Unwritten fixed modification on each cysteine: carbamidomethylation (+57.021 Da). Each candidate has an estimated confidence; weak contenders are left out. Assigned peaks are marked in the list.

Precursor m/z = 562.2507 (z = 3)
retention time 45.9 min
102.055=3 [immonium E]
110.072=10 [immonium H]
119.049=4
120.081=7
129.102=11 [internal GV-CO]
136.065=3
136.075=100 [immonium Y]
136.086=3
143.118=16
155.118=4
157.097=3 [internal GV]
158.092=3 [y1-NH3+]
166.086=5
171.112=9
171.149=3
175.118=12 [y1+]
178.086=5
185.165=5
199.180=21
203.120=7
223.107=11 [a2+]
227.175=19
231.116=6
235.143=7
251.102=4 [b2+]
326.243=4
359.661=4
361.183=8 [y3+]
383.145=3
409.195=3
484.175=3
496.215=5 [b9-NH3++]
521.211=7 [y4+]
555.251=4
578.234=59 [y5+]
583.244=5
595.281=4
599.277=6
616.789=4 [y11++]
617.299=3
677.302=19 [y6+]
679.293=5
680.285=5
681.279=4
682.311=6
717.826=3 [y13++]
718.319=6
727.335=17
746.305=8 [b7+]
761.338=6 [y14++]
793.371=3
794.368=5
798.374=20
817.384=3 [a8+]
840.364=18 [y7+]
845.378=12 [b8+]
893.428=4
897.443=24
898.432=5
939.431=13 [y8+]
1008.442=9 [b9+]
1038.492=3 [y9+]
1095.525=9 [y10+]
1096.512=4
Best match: YSN[Deamidated]SHGVVYVGCGER (confidence 95%)
Mods: deamidation on N3 | Monoisotopic mass: 1683.7311 Da | Mass error: -0.5 ppm | Intensity explained: 56% | Bonds covered: 12 of 14 | Measured neutral mass: 1683.730 Da | Order not shown by the fragments: N3-S4, G13-E14

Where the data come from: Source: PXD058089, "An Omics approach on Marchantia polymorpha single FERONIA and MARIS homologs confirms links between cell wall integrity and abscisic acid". The sample is from Marchantia polymorpha. Recorded for this sample: run type: fraction series; material: thallus with rhizoids; pooled conditions: Tak-1, Tak-2, Mpfer-1, Mpmri-1; extract: strong cation exchange fractionation; fraction: SCX fraction 8. The proteins underwent trypsin digestion. Acquisition: HCD on Q Exactive Plus.